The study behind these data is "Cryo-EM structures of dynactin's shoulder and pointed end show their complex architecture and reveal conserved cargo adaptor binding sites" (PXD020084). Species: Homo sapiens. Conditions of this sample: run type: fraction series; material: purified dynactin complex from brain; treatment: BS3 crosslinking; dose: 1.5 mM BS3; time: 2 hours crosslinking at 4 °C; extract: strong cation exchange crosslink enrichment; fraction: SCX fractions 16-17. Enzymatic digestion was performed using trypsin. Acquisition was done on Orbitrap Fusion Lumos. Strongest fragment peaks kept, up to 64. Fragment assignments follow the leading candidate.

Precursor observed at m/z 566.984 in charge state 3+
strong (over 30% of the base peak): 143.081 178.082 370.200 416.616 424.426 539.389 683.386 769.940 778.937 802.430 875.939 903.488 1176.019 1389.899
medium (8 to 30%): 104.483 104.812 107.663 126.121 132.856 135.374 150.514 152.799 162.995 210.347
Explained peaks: [(143.081, "b2"), (683.386, "b7"), (769.940, "y15-H2O^2"), (778.937, "y15^2"), (802.430, "y8"), (903.488, "y9")]
Peptide: AAALRAEITDAEGLGLK, probability 0.90
Modifications: none
Elemental formula: C73H127N21O25
Calculated mass: 1697.9312 Da
Intensity explained: 38%
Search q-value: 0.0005
From protein: Dynactin subunit 1 (DCTN1, Q14203)
Position in protein: 928-944
Taxon: Homo sapiens
Stretches of unproven order: A3-E7, D10-K17